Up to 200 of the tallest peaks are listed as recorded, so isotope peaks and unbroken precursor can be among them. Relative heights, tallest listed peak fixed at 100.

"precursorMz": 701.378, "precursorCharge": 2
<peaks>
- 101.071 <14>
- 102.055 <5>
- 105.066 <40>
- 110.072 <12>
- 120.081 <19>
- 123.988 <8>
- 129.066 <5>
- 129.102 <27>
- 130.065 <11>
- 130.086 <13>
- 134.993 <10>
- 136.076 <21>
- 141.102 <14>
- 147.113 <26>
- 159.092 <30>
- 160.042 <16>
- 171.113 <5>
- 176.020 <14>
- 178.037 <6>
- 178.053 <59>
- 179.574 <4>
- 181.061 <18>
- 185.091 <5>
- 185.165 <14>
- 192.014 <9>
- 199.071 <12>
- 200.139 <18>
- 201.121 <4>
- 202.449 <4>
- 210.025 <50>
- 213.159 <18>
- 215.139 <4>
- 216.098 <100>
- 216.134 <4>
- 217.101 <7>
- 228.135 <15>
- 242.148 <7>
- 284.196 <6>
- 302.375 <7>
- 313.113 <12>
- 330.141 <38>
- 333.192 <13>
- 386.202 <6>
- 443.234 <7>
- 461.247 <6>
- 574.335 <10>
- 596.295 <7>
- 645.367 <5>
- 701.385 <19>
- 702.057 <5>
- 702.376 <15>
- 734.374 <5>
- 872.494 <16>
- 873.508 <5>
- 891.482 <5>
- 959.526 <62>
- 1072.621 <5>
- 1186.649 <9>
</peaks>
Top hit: SQNLSGGLALQWK (confidence 99%)
Modifications: none
Formula: C62H100N18O19
Calculated monoisotopic mass: 1400.7412 Da
Share of listed intensity explained: 49%
Backbone bonds with an ion: 9 of 12
Residues the ladder does not order: S1-Q2, G6-L8
Ion assignments: 101.071 Q immonium | 129.102 y1-H2O | 130.086 y1-NH3 | 147.113 y1 | 159.092 W immonium | 171.113 int(GL) | 199.071 b2-NH3 | 200.139 int(NL-CO) | 216.098 b2 | 217.101 b2 isotope | 228.135 int(NL) | 242.148 int(LQ) | 313.113 b3-NH3 | 330.141 b3 | 333.192 y2 | 461.247 y3 | 574.335 y4 | 645.367 y5 | 872.494 y8 | 959.526 y9 | 1072.621 y10 | 1186.649 y11

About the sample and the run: The sample was digested using trypsin. Note that the instrument was Orbitrap Fusion. These are deconvoluted peaks, so an ion of higher charge, the precursor included, can appear at its 1+ m/z.